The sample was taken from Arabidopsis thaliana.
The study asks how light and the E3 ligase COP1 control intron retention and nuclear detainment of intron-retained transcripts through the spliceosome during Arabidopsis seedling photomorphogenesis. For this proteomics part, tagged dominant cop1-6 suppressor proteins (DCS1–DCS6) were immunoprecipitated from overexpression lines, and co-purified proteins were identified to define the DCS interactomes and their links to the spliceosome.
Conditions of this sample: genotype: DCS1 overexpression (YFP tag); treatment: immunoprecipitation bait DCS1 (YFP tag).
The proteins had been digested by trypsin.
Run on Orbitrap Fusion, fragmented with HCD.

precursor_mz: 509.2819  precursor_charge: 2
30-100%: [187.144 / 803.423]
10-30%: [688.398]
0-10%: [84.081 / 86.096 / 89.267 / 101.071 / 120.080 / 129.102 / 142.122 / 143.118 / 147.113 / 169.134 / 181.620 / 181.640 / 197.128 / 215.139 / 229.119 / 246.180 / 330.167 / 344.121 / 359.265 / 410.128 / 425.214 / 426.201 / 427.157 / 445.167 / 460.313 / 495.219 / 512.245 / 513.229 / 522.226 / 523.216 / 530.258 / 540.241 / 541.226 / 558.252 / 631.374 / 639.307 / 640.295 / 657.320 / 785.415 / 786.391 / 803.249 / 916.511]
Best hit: TIDGGNTIVK
Chance of being right: 99%
Modifications: none | Mass error: -1.0 ppm | Explained intensity: 81% | Bond coverage: 8 of 9 | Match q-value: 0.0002 | Order not fixed by the main ion series: G5-N6
Annotated peaks:
mz,ion
147.113,y1 +K
246.180,y2 +V
359.265,y3 +I
460.313,y4 +T
631.374,y6 +GN
688.398,y7 +G
803.423,y8 +D
916.511,y9 +I
215.139,b2 +TI
330.167,b3 +D
558.252,b6 +GGN
129.102,y1-H2O
785.415,y8-H2O
786.391,y8-NH3
197.128,b2-H2O
426.201,b5-H2O
540.241,b6-H2O
541.226,b6-NH3
187.144,a2
530.258,a6
229.119,internal ID
344.121,internal DGGN
84.081,immonium K-NH3
86.096,immonium L/I